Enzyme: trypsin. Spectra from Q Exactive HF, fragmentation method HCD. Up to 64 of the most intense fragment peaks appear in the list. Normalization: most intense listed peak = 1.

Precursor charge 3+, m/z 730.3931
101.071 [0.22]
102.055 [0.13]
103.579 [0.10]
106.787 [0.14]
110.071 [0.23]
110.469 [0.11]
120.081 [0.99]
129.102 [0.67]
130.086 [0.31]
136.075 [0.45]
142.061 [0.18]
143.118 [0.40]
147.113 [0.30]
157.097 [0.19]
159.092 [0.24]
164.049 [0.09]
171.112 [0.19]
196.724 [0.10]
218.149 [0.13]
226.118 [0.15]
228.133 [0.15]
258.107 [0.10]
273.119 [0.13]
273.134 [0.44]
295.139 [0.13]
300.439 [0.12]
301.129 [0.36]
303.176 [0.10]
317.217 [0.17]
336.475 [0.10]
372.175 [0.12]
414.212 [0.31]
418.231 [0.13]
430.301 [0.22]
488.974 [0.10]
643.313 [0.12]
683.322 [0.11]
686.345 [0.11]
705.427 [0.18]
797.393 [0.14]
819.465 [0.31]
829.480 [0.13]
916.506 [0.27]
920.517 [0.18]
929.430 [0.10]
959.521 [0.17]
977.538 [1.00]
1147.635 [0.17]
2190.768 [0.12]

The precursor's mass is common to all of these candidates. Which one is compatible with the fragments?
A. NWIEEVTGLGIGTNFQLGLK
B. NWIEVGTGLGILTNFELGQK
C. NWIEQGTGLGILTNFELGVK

Option A. b and y ions that find a matching peak: 11 for A, 3 for B and 3 for C.

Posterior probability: 99%
Annotated peaks: 101.07 [imm(Q)] | 102.06 [imm(E)] | 120.08 [imm(F)] | 129.10 [y1-H2O] | 130.09 [y1-NH3] | 143.12 [internal GL-CO] | 147.11 [y1] | 159.09 [imm(W)] | 171.11 [internal GL] | 228.13 [internal GLG] | 273.12 [internal GTN] | 273.13 [a2] | 301.13 [b2] | 317.22 [y3] | 372.18 [internal IEE] | 414.21 [b3] | 430.30 [y4] | 705.43 [y6] | 819.47 [y7] | 920.52 [y8] | 929.43 [b8] | 959.52 [y9-H2O] | 977.54 [y9] | 1147.64 [y11]